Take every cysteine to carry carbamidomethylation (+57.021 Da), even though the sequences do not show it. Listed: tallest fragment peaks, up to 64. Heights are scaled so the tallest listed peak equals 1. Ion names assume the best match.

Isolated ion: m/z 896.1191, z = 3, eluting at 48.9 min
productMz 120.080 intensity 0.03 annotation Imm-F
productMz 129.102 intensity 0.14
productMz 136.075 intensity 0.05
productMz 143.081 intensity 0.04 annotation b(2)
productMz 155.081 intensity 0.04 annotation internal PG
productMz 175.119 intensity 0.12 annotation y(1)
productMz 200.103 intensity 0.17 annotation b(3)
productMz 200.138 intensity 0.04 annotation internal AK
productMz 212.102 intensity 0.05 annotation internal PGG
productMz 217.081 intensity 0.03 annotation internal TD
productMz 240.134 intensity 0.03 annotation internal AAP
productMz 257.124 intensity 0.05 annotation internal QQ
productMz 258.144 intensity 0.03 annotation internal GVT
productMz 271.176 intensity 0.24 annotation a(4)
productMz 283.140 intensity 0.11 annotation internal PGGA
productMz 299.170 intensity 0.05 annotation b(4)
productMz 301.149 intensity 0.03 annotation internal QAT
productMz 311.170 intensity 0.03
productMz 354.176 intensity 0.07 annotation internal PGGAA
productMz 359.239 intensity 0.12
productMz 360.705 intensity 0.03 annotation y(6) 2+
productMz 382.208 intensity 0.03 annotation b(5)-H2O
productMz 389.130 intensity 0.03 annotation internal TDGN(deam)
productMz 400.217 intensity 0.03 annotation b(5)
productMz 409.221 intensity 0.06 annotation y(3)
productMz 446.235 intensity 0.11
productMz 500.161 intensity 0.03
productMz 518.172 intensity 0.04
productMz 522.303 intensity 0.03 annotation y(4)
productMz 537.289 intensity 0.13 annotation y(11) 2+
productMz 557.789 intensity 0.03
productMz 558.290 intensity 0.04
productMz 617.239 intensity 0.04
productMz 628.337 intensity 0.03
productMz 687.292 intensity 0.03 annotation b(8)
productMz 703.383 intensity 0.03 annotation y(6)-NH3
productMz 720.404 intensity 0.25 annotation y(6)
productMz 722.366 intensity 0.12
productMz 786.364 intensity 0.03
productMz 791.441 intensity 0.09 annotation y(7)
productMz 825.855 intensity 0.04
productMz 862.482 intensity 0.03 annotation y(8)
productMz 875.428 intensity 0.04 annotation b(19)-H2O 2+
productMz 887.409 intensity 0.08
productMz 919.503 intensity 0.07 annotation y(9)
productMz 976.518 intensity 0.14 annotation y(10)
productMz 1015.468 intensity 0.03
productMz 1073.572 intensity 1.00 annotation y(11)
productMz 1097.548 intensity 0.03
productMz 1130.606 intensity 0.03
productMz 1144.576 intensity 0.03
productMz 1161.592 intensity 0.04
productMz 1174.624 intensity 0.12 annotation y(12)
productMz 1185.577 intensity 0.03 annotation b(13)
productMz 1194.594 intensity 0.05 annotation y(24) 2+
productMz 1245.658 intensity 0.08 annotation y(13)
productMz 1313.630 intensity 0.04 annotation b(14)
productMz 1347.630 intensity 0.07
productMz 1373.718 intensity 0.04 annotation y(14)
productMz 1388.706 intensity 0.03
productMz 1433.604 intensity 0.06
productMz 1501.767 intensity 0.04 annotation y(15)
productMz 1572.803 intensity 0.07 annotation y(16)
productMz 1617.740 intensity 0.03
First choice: AAGVTDGN(deam)EVAKAQQATPGGAAPTIFSR
ID confidence: very strong
Also possible: nothing close
Modified residues: deamidation on N8
Molecular formula: C114H184N34O41
Monoisotopic mass: 2685.3358 Da
Mass error: -0.1 ppm
Bonds covered: 19 of 27
Protein: Adenosine 5'-monophosphoramidase HINT2 (HINT2, Q9BX68)
Location: 31-58
Protein's organism: Homo sapiens
Residues whose order the peaks leave open: D6-N8, E9-K12, P23-T24, F26-S27

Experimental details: The sample derives from Homo sapiens. Conditions of this sample: clinical group: histologically normal; time: fetal; material: ovary; extract: basic reversed-phase peptide fractionation; method: basic reversed-phase fractionation, LTQ Orbitrap Elite; fraction: 08. The experiment used HCD for fragmentation.